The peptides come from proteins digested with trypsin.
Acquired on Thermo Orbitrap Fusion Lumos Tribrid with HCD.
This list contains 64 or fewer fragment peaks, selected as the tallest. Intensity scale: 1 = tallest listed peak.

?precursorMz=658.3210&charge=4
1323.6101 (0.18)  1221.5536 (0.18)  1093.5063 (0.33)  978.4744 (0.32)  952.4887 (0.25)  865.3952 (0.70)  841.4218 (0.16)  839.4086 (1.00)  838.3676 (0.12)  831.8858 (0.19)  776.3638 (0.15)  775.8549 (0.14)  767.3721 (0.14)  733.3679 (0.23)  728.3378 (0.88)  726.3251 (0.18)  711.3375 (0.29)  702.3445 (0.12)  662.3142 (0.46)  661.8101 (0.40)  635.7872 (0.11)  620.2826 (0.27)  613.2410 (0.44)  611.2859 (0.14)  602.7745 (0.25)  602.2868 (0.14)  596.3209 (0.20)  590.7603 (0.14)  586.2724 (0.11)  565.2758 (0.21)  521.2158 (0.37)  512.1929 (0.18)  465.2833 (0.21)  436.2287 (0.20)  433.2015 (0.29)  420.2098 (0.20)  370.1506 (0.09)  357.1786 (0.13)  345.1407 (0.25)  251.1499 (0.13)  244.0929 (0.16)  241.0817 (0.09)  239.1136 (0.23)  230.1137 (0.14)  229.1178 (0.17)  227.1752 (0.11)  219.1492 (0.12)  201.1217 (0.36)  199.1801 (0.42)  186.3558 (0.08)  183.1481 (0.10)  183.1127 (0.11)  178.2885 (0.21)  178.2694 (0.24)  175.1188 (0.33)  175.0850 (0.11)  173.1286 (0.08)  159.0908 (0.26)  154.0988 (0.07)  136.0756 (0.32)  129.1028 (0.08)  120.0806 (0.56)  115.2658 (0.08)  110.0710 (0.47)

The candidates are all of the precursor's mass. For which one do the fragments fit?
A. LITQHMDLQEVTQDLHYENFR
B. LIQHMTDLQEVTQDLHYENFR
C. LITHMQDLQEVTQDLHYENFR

C
Looking at matched b and y ions, we get 17 for A, 17 for B and 19 for C.

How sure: almost certain, 99%
Peaks accounted for: imm(H) (110.0710), imm(F) (120.0806), imm(Y) (136.0756), int VT-CO (173.1286), y1 (175.1188), int VT-H2O (183.1127), a2 (199.1801), int VT (201.1217), b2 (227.1752), int DL (229.1178), int TQ (230.1137), int TH (239.1136), int QD (244.0929), int LH (251.1499), int TQD (345.1407), int QDL (357.1786), b7++ (420.2098), y6++ (433.2015), y3 (436.2287), b4 (465.2833), int HMQD (512.1929), y4 (565.2758), b5 (596.3209), y9-H2O++ (602.2868), y9-NH3++ (602.7745), y9++ (611.2859), y10++ (661.8101), y10++ isotope (662.3142), y11-H2O++ (702.3445), y11++ (711.3375), y5 (728.3378), y12++ (775.8549), b7 (839.4086), y6 (865.3952), b8 (952.4887), y7 (978.4744), y8 (1093.5063), y9 (1221.5536)